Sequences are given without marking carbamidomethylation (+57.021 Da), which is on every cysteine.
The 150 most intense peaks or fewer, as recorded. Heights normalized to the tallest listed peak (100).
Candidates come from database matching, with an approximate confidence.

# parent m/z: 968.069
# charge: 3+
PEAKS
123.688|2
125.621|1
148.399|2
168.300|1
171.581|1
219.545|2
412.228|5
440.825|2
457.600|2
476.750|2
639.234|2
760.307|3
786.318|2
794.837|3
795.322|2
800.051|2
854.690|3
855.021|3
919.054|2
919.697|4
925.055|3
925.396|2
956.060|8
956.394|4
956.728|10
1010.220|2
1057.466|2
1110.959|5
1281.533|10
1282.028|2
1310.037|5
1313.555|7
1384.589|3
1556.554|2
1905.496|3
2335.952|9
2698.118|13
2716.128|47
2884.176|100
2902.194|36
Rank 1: EGPGPEDTVQDNLGAAGAEEEQEEHQK with a calcium ion in place of two protons (+37.947 Da); the site is not settled
Confidence: 40%
Interpreted peaks: 412.228: y3 | 925.055: y26^3 | 925.396: y26^3 iso1 | 1110.959: y20^2 | 1281.533: y23^2 | 1282.028: y23^2 iso1 | 1310.037: y24^2 | 1313.555: y11 | 1384.589: y12 | 2335.952: y21 | 2698.118: y25-H2O | 2716.128: y25 | 2902.194: parent

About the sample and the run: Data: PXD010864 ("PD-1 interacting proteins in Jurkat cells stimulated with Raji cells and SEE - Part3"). Sample: Homo sapiens. Sample conditions: strain: Jurkat T cells with Raji B cells; material: cell lysate; extract: Strep-Tactin affinity purification of PD-1 complexes. Cleaved with trypsin. The mass spectrometer used for acquisition was Orbitrap Fusion Lumos. Where isotope peaks gave a fragment's charge, it was converted to its singly charged m/z.